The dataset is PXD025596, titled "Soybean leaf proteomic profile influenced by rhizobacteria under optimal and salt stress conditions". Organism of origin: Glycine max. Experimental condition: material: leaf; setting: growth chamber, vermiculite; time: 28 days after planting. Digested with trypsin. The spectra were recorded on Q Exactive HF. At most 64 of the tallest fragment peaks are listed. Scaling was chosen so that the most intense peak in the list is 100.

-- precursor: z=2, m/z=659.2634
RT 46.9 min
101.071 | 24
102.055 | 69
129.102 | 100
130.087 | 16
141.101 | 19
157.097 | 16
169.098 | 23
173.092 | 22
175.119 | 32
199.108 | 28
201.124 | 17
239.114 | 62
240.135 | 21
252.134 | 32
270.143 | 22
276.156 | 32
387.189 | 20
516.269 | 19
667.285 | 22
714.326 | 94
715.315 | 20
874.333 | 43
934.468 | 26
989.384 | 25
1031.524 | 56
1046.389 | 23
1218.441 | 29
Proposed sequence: VGDGDC[+57.0215]GSTMYR
Conf.: very strong, 99%
Error: -0.2 ppm
Matched intensity: 35%
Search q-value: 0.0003
Precursor neutral mass: 1316.512 Da
Matched peaks: 129.102 -> a(2), 157.097 -> b(2), 175.119 -> y(1), 714.326 -> y(6), 989.384 -> y(8), 1046.389 -> y(9), 1218.441 -> y(11)